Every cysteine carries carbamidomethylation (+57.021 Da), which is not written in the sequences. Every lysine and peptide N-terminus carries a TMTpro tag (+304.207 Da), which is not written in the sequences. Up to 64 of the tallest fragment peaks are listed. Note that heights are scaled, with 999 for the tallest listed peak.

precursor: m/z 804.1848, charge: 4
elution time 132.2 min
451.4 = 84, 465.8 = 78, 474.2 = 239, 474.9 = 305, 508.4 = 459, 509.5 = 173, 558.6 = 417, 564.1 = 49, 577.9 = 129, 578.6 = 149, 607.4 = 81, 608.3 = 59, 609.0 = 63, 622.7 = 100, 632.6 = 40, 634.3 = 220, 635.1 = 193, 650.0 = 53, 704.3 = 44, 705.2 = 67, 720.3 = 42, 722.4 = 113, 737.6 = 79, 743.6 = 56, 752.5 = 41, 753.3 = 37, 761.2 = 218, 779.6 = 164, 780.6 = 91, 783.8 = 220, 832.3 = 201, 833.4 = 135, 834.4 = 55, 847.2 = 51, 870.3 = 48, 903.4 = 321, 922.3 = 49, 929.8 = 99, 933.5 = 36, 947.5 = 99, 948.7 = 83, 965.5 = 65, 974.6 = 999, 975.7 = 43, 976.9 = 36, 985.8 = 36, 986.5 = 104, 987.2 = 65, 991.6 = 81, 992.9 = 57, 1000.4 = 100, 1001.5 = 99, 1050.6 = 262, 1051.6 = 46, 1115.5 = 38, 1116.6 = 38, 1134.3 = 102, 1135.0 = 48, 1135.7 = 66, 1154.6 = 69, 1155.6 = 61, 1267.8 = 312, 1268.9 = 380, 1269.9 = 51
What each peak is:
y_1+ +K 451.4
y_2+ +G 508.4
y_3+ +V 607.4
y_4+ +D 722.4
y_6+ +PQ 947.5
y_8+ +PA 1115.5
y_8++ 558.6
y_11++ +M[Oxidation]LQ 752.5
b_3+ +LLT 632.6
b_4+ +F 779.6
b_6+ +PD 991.6
b_7+ +Y 1154.6
b_7++ 577.9
b_8+ +L 1267.8
b_13++ 929.8
b_17++ 1134.3
y_2+ M+1 509.5
b_4+ M+1 780.6
b_7+ M+1 1155.6
Candidate sequences:
1. LLTFPDYLPCSVM[Oxidation]LQPAPQDVGK [95%]
Modified residues: oxidation on M13; Theoretical neutral mass: 3212.7111 Da; Explained intensity: 32%; Backbone bonds with an ion: 13 of 22; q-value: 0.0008; Protein: S-arrestin (Sag, P20443); Protein's organism: Mus musculus; Neutral mass: 3212.710 Da; Specificity: one end was not made by the enzyme

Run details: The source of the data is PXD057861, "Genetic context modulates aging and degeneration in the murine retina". This sample is of Mus musculus origin. The sample: material: retina; mixed conditions: nine mouse strains at 4, 12 and 18 months, both sexes, plus pooled carrier channel. Enzyme used for proteolysis: trypsin. These are CID spectra acquired on Orbitrap Eclipse. Expect fragment mass errors of up to 0.5 m/z.